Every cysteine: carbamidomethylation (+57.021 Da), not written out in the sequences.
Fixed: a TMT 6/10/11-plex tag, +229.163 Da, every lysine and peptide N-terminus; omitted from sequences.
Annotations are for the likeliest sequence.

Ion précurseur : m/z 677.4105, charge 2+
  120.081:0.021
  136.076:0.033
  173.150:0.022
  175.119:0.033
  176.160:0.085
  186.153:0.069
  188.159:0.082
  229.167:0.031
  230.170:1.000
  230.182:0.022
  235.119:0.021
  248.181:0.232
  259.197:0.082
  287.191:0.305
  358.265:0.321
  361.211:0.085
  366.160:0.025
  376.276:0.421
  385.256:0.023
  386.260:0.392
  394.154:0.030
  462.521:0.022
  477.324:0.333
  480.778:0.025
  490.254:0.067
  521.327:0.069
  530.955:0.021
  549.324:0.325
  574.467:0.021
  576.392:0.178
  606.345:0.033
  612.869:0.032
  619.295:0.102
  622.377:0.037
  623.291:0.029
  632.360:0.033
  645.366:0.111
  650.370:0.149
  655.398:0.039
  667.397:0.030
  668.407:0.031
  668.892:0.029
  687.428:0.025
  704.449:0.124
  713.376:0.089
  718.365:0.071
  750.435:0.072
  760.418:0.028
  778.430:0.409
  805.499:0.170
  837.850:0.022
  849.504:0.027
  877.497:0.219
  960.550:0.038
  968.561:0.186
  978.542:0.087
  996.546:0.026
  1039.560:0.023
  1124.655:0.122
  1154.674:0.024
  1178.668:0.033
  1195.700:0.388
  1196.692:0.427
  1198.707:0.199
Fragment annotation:
m/z 376.276: y_1 +K
m/z 477.324: y_2 +T
m/z 576.392: y_3 +V
m/z 704.449: y_4 +Q
m/z 805.499: y_5 +T
m/z 968.561: y_6 +Y
m/z 287.191: b_1 +G
m/z 386.260: b_2 +V
m/z 549.324: b_3 +Y
m/z 650.370: b_4 +T
m/z 778.430: b_5 +Q
m/z 877.497: b_6 +V
m/z 978.542: b_7 +T
m/z 687.428: y_4-NH3
m/z 632.360: b_4-H2O
m/z 760.418: b_5-H2O
m/z 259.197: a_1
m/z 358.265: a_2
m/z 521.327: a_3
m/z 622.377: a_4
m/z 750.435: a_5
m/z 849.504: a_6
m/z 668.407: prec-H2O²⁺
m/z 668.892: prec-NH3²⁺
m/z 136.076: immonium Y
m/z 230.170: whole tag
Likeliest peptide: GVYTQVTK (99%)
Formula: C56[13C]8H106N12[15N]2O17 | Theoretical neutral mass: 1352.8069 Da | Explained intensity: 65% | Backbone bonds with an ion: 7 of 7 | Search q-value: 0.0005 | Species: Homo sapiens

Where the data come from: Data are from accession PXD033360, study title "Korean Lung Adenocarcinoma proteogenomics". The sample under study is from Homo sapiens. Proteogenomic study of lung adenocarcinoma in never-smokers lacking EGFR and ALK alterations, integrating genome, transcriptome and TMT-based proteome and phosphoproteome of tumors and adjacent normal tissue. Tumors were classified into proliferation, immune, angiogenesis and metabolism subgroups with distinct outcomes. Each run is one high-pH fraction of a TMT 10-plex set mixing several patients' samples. Sample details: material: lung tissue; clinical group: never-smoker lung adenocarcinoma without EGFR or ALK alteration; extract: tryptic peptides, high-pH reversed-phase fraction, global proteome; fraction: 11. The peptides come from proteins digested with trypsin. MS2 spectra: HCD, acquired on Q Exactive.